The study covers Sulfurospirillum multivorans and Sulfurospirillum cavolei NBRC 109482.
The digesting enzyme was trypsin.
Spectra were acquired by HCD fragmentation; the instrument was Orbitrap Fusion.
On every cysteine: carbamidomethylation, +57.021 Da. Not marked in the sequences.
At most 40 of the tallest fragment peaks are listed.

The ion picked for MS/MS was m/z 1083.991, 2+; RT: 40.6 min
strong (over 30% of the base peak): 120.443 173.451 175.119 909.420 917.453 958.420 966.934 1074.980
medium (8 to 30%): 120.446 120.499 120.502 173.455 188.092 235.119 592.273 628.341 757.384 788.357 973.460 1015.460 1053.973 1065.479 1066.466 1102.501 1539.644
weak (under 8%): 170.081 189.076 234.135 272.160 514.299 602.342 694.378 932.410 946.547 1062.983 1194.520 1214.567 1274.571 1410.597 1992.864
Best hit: HPDIEAMRDESEENPIER, 99%
Modifications: none
Chemical formula: C88H139N27O35S
Calculated mass: 2165.9648 Da
Explained intensity: 62%
Protein match: Succinate--CoA ligase [ADP-forming] subunit beta (sucC, A0AA86AL55)
Location: 226-243
Neutral mass: 2165.967 Da
Order not shown by the fragments: I4-E5, A6-D9, S11-E12, P15-I16
Peak identities:
mz,ion
175.119,y1
235.119,b2
514.299,y4
592.273,b5
628.341,y5
757.384,y6
788.357,y13 2+
909.420,y15 2+
932.410,b16 2+
958.420,y16-NH3 2+
966.934,y16 2+
973.460,y8
1015.460,y17 2+
1065.479,b9
1074.980,precursor-H2O 2+
1102.501,y9
1194.520,b10
1410.597,b12
1539.644,b13
1992.864,b17